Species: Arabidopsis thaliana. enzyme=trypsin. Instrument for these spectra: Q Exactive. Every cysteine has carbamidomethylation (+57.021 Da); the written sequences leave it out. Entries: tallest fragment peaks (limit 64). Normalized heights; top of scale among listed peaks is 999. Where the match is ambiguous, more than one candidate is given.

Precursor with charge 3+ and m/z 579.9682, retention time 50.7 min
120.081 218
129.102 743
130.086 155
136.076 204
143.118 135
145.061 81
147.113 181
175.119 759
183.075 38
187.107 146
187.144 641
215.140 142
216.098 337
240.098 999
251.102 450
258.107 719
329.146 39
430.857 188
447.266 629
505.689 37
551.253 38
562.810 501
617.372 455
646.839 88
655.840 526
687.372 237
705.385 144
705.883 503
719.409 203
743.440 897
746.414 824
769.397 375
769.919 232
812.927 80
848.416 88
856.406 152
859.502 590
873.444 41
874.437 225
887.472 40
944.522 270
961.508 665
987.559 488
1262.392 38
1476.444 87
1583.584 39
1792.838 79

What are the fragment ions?
y1 +R (175.119), y4 +SGK (447.266), y6 +AV (617.372), y7 +E (746.414), y8 +I (859.502), y9 +Q (987.559), y10(2+) +H (562.810), y12(2+) +AD (655.840), y13(2+) +V (705.385), y15(2+) +GA (769.397), y16(2+) +S (812.927), b3 +[Acetyl]-ASG (258.107), b4 +A (329.146), y12-H2O(2+) (646.839), b2-H2O (183.075), b3-H2O (240.098), internal SG (145.061), internal VS (187.107), internal SGA (216.098)

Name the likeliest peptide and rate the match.
#1 [Acetyl]-ASGAVADHQIEAVSGKR: 99%